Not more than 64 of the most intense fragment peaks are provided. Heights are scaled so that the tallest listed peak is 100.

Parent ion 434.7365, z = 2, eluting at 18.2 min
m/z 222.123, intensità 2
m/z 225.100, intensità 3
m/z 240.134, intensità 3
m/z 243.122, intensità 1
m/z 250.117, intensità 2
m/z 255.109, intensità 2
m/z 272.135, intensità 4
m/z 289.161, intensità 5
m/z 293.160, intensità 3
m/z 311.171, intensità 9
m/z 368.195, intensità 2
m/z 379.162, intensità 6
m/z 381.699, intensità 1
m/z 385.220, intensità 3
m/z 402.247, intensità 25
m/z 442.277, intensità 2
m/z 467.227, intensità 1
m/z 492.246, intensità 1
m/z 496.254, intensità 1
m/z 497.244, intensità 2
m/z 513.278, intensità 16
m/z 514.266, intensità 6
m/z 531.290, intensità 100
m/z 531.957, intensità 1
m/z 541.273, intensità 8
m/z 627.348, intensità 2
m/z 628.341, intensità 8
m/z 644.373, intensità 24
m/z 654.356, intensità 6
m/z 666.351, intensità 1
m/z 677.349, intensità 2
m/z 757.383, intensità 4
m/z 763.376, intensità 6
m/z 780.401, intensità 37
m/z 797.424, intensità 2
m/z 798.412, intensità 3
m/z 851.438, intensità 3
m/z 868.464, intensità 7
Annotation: nothing assigned
Peptide: no confident match
Precursor neutral mass: 867.458 Da

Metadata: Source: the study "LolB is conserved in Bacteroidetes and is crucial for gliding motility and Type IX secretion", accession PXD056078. Source species: Flavobacterium johnsoniae. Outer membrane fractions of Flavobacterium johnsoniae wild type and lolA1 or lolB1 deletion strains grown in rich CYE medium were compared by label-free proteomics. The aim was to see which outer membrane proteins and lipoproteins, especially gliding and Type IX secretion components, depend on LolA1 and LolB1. The protease here was trypsin. Tandem mass spectra were obtained on timsTOF Pro.